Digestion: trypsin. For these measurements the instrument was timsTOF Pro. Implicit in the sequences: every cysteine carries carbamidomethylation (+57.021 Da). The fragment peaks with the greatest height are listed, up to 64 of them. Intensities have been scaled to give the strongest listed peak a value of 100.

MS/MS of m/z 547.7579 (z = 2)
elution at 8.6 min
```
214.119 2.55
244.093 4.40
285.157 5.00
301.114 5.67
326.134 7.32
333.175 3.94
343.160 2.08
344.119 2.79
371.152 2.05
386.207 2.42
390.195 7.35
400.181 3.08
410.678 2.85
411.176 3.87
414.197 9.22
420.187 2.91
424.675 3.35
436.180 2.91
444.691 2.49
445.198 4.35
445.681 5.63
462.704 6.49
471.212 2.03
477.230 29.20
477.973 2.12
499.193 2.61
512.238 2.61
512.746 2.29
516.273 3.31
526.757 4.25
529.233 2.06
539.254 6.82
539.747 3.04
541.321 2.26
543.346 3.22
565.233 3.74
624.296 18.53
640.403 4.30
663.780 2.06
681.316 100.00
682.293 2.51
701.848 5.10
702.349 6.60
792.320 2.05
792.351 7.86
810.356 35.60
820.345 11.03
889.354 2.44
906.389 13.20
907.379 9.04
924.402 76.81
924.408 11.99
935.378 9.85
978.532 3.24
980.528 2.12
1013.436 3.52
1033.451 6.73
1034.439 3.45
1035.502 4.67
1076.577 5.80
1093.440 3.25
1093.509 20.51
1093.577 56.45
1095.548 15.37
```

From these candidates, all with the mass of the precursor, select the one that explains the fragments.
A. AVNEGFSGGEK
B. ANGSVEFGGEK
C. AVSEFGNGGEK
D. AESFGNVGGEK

Candidate A, AVNEGFSGGEK.

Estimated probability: 0.99
Fragment matches: VN internal at 214.119, NE internal at 244.093, b3 at 285.157, NEG internal at 301.114, y3 at 333.175, VNE internal at 343.160, y4 at 390.195, VNEG internal at 400.181, b4 at 414.197, y9^2 at 462.704, b5 at 471.212, y5 at 477.230, y10^2 at 512.238, parent-17^2 at 539.254, y6 at 624.296, y7 at 681.316, y8-18 at 792.351, y8 at 810.356, y9-18 at 906.389, y9-17 at 907.379, y9 at 924.408
Looks chimeric with: THPNDPNSHPPLVSK [z=3] - y5 at 543.346, b5 at 565.233, y6 at 640.403, y9 at 978.532